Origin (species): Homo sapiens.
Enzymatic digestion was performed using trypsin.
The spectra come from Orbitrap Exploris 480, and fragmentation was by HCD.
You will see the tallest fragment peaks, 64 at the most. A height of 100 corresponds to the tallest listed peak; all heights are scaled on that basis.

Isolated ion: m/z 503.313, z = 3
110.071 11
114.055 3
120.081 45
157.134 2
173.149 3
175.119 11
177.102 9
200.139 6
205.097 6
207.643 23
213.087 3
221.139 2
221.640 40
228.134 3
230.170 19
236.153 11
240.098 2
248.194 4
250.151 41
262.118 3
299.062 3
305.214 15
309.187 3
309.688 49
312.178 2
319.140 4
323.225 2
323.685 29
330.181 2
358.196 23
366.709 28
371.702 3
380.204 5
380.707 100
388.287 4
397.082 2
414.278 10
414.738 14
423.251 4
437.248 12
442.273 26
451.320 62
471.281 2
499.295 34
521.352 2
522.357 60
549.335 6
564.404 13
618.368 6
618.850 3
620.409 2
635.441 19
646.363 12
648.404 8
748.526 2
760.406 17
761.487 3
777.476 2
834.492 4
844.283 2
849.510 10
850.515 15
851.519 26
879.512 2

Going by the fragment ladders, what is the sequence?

The precursor at m/z 503.313, charge 3+, has a neutral mass of 1506.917 Da.

We read the y series from the C-terminus, starting from water plus a proton (19.018):
y1 451.320: +432.302 = K(+304.21)
y2 522.357: +71.037 = A
y3 635.441: +113.084 = L/I
y4 748.526: +113.085 = L/I
From the end of the y ladder to the whole peptide (MH+): 759.40 = residues not identified by this step

The b ions, taken from the N-terminus, build up from a proton (1.007):
b1 442.273: +441.266 = H with the terminal +304.21
b2 499.295: +57.022 = G
b3 646.363: +147.068 = F
b4 760.406: +114.043 = N

The assignment is (+304.21)-HGFNLLAK(+304.21), and calculation gives its mass as 1506.917 Da. Caveat: nothing in these steps tells L from I.

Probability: 99%
Fragment annotation: 380.707: b4++, 451.320: y1, 522.357: y2, 120.081: imm. F, 250.151: b2++, 221.640: b1++, 499.295: b2, 323.685: b3++, 442.273: b1, 635.441: y3, 760.406: b4, 305.214: tag ion, 646.363: b3, 437.248: b5++, 110.071: imm. H, 414.278: a1, 177.102: internal-GF-CO, 618.368: a3, 200.139: internal-NL-CO, 205.097: internal-GF, 319.140: internal-GFN, 262.118: internal-FN, 228.134: internal-NL, 371.702: b4-H2O++, 748.526: y4